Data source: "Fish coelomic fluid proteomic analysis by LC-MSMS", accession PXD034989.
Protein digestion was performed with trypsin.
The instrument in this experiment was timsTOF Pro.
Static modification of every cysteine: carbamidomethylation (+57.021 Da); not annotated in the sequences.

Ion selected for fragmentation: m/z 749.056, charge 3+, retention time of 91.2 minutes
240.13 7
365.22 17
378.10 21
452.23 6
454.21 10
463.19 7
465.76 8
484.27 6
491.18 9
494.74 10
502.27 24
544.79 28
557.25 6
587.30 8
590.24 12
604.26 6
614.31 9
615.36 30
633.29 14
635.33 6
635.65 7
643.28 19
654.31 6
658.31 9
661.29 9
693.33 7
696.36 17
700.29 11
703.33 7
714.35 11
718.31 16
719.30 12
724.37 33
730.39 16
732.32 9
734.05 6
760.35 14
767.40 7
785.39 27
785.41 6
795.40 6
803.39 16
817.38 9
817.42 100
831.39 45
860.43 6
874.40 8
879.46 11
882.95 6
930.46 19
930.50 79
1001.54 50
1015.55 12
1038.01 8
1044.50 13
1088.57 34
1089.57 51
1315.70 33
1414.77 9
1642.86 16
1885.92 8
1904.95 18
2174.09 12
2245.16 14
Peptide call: AVGLM[Oxidation]DDLVGGLSALSDLHAFK (prob. 0.99)
Chemical formula: C99H161N25O32S | Calculated monoisotopic mass: 2244.1460 Da | Explained intensity: 62% | Backbone bonds with an ion: 17 of 21 | From protein: Hemoglobin, alpha adult 2 (LOC115171222, A0A673YC85) | Precursor neutral mass: 2244.146 Da | Order taken from the database: G3-L4, A20-K22
Assigned peaks: y(3) = 365.22 | int. M[Oxidation]DD = 378.10 | y(8)²⁺ = 465.76 | y(4)-H2O = 484.27 | int. LM[Oxidation]DD = 491.18 | y(4) = 502.27 | y(10)²⁺ = 544.79 | y(5) = 615.36 | b(7)-CH4SO = 654.31 | b(7)-H2O = 700.29 | b(7) = 718.31 | y(6) = 730.39 | a(8) = 803.39 | y(7) = 817.42 | b(8) = 831.39 | y(17)²⁺ = 879.46 | b(9) = 930.46 | y(8) = 930.50 | y(9) = 1001.54 | y(20)²⁺ = 1038.01 | b(11) = 1044.50 | y(10) = 1088.57 | y(13) = 1315.70 | y(14) = 1414.77 | y(16) = 1642.86 | y(18) = 1904.95 | y(21) = 2174.09 | precursor = 2245.16